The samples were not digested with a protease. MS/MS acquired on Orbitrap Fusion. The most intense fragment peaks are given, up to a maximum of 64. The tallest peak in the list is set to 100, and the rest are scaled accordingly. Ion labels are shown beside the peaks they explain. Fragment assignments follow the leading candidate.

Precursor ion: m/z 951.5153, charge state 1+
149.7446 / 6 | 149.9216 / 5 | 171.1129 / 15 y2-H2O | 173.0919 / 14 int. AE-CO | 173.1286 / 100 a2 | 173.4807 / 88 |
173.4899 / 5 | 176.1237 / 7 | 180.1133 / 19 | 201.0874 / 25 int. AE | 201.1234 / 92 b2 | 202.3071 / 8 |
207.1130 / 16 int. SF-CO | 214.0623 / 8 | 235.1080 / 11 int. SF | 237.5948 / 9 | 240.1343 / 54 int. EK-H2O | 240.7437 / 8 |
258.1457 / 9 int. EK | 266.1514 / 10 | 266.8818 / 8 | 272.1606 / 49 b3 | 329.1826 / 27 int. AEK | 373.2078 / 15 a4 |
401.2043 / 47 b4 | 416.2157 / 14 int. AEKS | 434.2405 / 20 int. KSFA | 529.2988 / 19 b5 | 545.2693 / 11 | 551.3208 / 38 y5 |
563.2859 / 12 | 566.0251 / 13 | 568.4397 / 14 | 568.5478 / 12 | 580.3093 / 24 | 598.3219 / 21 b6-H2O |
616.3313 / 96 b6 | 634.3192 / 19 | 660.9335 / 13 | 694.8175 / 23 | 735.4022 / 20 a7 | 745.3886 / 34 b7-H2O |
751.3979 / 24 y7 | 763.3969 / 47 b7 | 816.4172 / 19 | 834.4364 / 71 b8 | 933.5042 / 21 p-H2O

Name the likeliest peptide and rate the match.
* TVAEKSFAV (99%)

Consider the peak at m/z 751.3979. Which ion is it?
Peak m/z 751.3979 -> y7: the last 7 residues (AEKSFAV), charge 1+.

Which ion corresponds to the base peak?
Peak m/z 173.1286 -> a2: the first 2 residues (TV), charge 1+, minus CO.

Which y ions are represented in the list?
y5 and y7.